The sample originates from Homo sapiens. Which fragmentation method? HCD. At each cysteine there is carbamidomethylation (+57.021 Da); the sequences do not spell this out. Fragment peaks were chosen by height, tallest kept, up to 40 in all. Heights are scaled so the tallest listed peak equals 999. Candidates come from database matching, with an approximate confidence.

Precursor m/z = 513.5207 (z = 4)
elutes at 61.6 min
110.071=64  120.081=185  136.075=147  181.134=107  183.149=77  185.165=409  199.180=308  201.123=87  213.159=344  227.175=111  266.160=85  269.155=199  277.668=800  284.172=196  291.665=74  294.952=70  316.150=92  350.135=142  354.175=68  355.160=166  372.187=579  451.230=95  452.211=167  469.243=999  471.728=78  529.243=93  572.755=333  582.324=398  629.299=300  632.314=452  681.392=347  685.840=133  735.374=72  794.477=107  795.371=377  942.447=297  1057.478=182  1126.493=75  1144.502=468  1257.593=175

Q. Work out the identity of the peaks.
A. 284.172 [y2] | 632.314 [y5] | 795.371 [y6] | 942.447 [y7] | 471.728 [y7++] | 1057.478 [y8] | 529.243 [y8++] | 1144.502 [y9] | 572.755 [y9++] | 1257.593 [y10] | 629.299 [y10++] | 685.840 [y11++] | 735.374 [y12++] | 372.187 [b3] | 469.243 [b4] | 582.324 [b5] | 291.665 [b5++] | 681.392 [b6] | 794.477 [b7] | 266.160 [y2-H2O] | 1126.493 [y9-H2O] | 354.175 [b3-H2O] | 355.160 [b3-NH3] | 451.230 [b4-H2O] | 452.211 [b4-NH3] | 185.165 [int(IV-CO)] | 199.180 [int(LL-CO)] | 201.123 [int(LS)] | 213.159 [int(IV)] | 227.175 [int(LL)] | 316.150 [int(LSD)] | 350.135 [int(SDF)] | 110.071 [imm. H] | 120.081 [imm. F] | 136.075 [imm. Y]

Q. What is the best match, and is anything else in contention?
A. {"KENPIVLLSDFYYGQHK": "high", "KENPIVLLSN[Deamidated]FYYGQHK": "very low"}

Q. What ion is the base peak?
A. That peak, m/z 469.243, is b4: the first 4 residues (KENP), charge 1+.

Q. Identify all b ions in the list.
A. b3, b4, b5, b6 and b7.

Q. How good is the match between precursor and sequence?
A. Taking 513.5204 as the calculated m/z, the error equals +0.6 ppm.

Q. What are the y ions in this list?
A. y2, y5, y6, y7, y8, y9, y10, y11 and y12.